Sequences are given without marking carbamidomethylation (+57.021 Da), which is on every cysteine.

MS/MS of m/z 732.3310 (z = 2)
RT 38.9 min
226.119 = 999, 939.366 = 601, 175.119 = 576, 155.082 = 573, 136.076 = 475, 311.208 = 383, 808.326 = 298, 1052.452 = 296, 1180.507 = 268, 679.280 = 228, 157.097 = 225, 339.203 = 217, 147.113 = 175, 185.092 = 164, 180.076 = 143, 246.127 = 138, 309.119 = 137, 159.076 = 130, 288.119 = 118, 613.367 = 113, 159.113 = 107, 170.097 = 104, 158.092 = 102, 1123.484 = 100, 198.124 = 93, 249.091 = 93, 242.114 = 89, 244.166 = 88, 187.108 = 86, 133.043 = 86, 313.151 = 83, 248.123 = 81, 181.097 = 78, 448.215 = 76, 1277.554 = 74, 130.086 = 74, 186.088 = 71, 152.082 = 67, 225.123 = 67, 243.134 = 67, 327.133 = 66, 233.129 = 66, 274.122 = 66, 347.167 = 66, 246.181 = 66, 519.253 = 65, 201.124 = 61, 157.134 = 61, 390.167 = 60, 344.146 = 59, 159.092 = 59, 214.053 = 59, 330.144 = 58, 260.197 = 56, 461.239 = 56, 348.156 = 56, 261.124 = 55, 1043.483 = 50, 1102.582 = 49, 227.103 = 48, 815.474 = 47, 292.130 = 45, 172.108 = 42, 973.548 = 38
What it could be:
- VSPGAIMECATGDR (prob. 90%)
Mods: only the fixed ones; Elemental formula: C58H98N18O22S2; Theoretical neutral mass: 1462.6544 Da; Precursor error: -4.8 ppm; Explained intensity: 48%; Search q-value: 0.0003; Protein: Gamma-interferon-inducible lysosomal thiol reductase (IFI30, F7BN14); Species: Equus caballus; Stretches of unproven order: V1-S2, G12-D13
Annotated peaks:
226.119 = 999 [PGA internal], 939.366 = 601 [y8], 175.119 = 576 [y1], 155.082 = 573 [?], 136.076 = 475 [?], 311.208 = 383 [?], 808.326 = 298 [y7], 1052.452 = 296 [y9], 1180.507 = 268 [y11], 679.280 = 228 [y6], 157.097 = 225 [?], 339.203 = 217 [PGAI internal], 147.113 = 175 [?], 185.092 = 164 [?], 180.076 = 143 [?], 246.127 = 138 [?], 309.119 = 137 [?], 159.076 = 130 [?], 288.119 = 118 [?], 613.367 = 113 [?], 159.113 = 107 [a2], 170.097 = 104 [?], 158.092 = 102 [y1-NH3], 1123.484 = 100 [y10], 198.124 = 93 [?], 249.091 = 93 [?], 242.114 = 89 [SPG internal], 244.166 = 88 [?], 187.108 = 86 [b2], 133.043 = 86 [C(cam) immonium], 313.151 = 83 [SPGA internal], 248.123 = 81 [?], 181.097 = 78 [?], 448.215 = 76 [y4], 1277.554 = 74 [y12], 130.086 = 74 [?], 186.088 = 71 [?], 152.082 = 67 [?], 225.123 = 67 [?], 243.134 = 67 [?], 327.133 = 66 [?], 233.129 = 66 [?], 274.122 = 66 [?], 347.167 = 66 [y3], 246.181 = 66 [?], 519.253 = 65 [y5], 201.124 = 61 [?], 157.134 = 61 [?], 390.167 = 60 [?], 344.146 = 59 [?], 159.092 = 59 [?], 214.053 = 59 [?], 330.144 = 58 [y3-NH3], 260.197 = 56 [?], 461.239 = 56 [?], 348.156 = 56 [?], 261.124 = 55 [?], 1043.483 = 50 [?], 1102.582 = 49 [?], 227.103 = 48 [?], 815.474 = 47 [?], 292.130 = 45 [?], 172.108 = 42 [?], 973.548 = 38 [?]

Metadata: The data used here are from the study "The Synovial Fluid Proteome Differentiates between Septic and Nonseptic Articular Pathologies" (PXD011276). The specimen is from Equus caballus. Synovial fluid treated with hyaluronidase, low-abundance proteins enriched with ProteoMiner beads, on-bead trypsin digestion with RapiGest; nano-LC C18 2 h gradient, Q Exactive HF positive DDA top12 HCD; Progenesis QI label-free quantification. Sample conditions: material: synovial fluid; health: healthy; collection: post mortem, abattoir; extract: ProteoMiner low-abundance protein enrichment, on-bead tryptic digest. Cleavage enzyme: trypsin.